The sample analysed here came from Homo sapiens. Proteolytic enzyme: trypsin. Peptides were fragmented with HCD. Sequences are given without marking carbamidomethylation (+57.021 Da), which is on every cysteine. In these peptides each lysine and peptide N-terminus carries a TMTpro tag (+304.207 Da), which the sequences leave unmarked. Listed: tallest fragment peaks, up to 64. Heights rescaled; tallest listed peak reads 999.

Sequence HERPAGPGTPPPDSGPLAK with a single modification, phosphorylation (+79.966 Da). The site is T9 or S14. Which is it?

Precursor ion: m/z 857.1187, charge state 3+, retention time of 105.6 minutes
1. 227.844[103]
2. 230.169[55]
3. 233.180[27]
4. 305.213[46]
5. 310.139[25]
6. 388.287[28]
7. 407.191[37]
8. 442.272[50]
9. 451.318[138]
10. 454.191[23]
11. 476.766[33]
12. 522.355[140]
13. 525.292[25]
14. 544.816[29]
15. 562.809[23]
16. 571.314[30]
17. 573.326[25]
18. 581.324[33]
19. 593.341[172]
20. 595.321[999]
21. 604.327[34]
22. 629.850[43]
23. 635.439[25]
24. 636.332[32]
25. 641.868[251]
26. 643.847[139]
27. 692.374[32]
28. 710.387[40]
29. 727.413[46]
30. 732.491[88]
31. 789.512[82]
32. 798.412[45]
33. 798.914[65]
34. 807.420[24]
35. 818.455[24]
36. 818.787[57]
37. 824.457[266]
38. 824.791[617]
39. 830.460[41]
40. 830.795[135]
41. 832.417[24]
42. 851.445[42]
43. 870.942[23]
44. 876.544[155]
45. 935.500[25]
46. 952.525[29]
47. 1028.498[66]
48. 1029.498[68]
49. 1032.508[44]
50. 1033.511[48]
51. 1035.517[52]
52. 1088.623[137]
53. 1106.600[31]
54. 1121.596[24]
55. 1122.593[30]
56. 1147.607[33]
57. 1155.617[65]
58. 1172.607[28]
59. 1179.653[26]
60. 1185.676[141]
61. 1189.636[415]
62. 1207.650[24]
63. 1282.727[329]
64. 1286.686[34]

Modified at T9: HERPAGPGT[+79.9663]PPPDSGPLAK. The assignment to T9 agrees with y9 2+ at 593.341, y10 2+ at 641.868 and y10 at 1282.727, while the assignment to S14 does not.

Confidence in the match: 99%
Labelled peaks: b9-H3PO4 2+ 595.321, b9-H3PO4 1189.636, y10 1282.727, y10 2+ 641.868, y9 2+ 593.341, y6 876.544, y9 1185.676, y2 522.355, b10-H3PO4 2+ 643.847, y1 451.318, y8 1088.623, y4 732.491, y5 789.512, b13-H3PO4 2+ 13C 798.914, b1 442.272, intact tag 305.213, b3 727.413, b13-H3PO4 2+ 798.412, parent-NH3 3+ 851.445, b3-NH3 710.387, internal-PPPD 407.191, b10-H3PO4 1286.686, b6 2+ 476.766, b11-H3PO4 2+ 692.374, b8 1106.600, b2 571.314, y8 2+ 544.816, b6 952.525, internal-PPD 310.139, b6-NH3 935.500, y3 635.439, b7 2+ 525.292, internal-PPDSG 454.191